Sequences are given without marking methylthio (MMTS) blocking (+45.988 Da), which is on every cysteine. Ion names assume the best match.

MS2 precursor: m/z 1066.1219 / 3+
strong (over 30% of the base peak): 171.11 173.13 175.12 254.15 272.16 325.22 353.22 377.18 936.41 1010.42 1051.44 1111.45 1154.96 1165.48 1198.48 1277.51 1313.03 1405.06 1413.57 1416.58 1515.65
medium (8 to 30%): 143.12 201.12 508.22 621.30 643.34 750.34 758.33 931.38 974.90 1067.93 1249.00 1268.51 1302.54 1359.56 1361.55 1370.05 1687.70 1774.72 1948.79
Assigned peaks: y1 = 175.12, y3 = 377.18, y4 = 508.22, y5 = 621.30, y6 = 750.34, y8 = 936.41, y9 = 1051.44, y10 = 1165.48, y11 = 1302.54, y12 = 1359.56, y13 = 1416.58, y14 = 1515.65, y14++ = 758.33, y16 = 1687.70, y17 = 1774.72, y18++ = 931.38, y19 = 1948.79, y19++ = 974.90, y20++ = 1010.42, y21++ = 1067.93, y22++ = 1111.45, y23++ = 1154.96, y24++ = 1198.48, y25++ = 1249.00, y26++ = 1277.51, y27++ = 1313.03, y28++ = 1370.05, y29++ = 1413.57, b2 = 171.11, b3 = 272.16, b7 = 643.34, y26-H2O++ = 1268.51, y28-NH3++ = 1361.55, y29-NH3++ = 1405.06, b3-H2O = 254.15, b4-H2O = 353.22, a2 = 143.12, internal TV-CO = 173.13, internal TV = 201.12
Proposed peptides:
  VATVSNAGTSSSDASSSGDVGGHNDGEELMSDR (prob. 99%)
Modified residues: none
Molecular formula: C123H198N40O58S
Explained intensity: 98%
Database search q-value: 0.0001
Stretches of unproven order: V1-A2, G18-D19, G26-E27, S31-D32

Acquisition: Derived from Marchantia polymorpha. The digestion used trypsin. The spectra come from Orbitrap Exploris 480, and fragmentation was by HCD.